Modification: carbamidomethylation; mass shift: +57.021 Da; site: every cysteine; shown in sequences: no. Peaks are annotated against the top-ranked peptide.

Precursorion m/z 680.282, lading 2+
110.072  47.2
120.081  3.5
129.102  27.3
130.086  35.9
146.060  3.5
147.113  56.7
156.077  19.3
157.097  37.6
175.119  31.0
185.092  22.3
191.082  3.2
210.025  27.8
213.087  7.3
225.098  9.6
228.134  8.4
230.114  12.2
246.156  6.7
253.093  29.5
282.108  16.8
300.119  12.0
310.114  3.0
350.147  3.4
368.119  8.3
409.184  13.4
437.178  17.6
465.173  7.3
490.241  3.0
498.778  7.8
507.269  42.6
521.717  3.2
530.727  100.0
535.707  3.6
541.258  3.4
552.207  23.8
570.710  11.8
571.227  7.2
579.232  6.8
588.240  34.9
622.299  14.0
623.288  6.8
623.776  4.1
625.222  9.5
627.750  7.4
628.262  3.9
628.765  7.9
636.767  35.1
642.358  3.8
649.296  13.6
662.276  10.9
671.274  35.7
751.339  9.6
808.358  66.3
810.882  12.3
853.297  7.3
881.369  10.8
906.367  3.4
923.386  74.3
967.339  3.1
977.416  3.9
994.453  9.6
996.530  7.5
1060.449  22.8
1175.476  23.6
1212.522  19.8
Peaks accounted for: 175.119 is y1 +R, 246.156 is y2 +A, 507.269 is y4 +NF, 622.299 is y5 +D, 751.339 is y6 +E, 808.358 is y7 +G, 923.386 is y8 +N(+0.98), 1060.449 is y9 +H, 530.727 is y9++, 1175.476 is y10 +D, 588.240 is y10++, 636.767 is y11++ +P, 185.092 is b2 +SP, 300.119 is b3 +D, 437.178 is b4 +H, 552.207 is b5 +N(+0.98), 853.297 is b8 +GED, 967.339 is b9 +N, 490.241 is y4-NH3, 906.367 is y8-NH3, 521.717 is y9-H2O++, 579.232 is y10-H2O++, 282.108 is b3-H2O, 157.097 is a2, 409.184 is a4, 671.274 is precursor-H2O++, 213.087 is internal PD, 225.098 is internal DH-CO, 253.093 is internal DH, 310.114 is internal HN(+0.98)G, 350.147 is internal PDH, 368.119 is internal DHN(+0.98), 465.173 is internal PDHN(+0.98), 110.072 is imm. H, 120.081 is imm. F
Possible sequences:
1. SPDHN(+0.98)GEDNFAR: almost certain, 99%
Modified residues: deamidation on N5; Theoretical neutral mass: 1358.5487 Da; Explained intensity: 69%; Protein match: Tyrosine-protein phosphatase non-receptor type 12 (PTPN12, Q05209); Residues: 19-30; Species: Homo sapiens; Observed mass: 1358.549 Da

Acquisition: Sample source (organism): Homo sapiens. Sample conditions: material: peripheral blood mononuclear cell nuclear extract; treatment: none (nuclear proteome); extract: nuclear extract, FASP digest; method: label-free, SAX fractionation; fraction: SAX pH 6. Peptides were produced with trypsin as the protease. Fragmentation used: HCD.